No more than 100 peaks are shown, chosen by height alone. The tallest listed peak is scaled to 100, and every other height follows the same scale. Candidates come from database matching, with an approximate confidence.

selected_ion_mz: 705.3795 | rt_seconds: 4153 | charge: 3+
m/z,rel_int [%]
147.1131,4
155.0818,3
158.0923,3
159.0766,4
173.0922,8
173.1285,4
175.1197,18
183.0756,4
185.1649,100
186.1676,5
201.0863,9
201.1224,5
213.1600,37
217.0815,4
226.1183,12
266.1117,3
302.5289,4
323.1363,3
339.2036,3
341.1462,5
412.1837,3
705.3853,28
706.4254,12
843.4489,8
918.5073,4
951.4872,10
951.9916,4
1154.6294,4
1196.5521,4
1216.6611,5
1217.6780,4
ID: IVTDADAVASPRPDASLFLR, probability 60%; or something else, probability 40%
Observed mass: 2113.117 Da
Peak identities: y1-NH3+ 158.0923; AS internal 159.0766; VT-CO internal 173.1285; y1+ 175.1197; a2+ 185.1649; a2+ 13C 186.1676; VT internal 201.1224; b2+ 213.1600; TD internal 217.0815; precursor+++ 705.3853; y16++ 843.4489; y8+ 918.5073; y18++ 951.4872; y18++ 13C 951.9916; y10-NH3+ 1154.6294

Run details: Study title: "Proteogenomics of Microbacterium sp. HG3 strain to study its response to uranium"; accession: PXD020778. Taxonomy: Microbacterium sp. Recorded for this sample: strain: HG3. The digestion used trypsin. MS instrument: Q Exactive HF.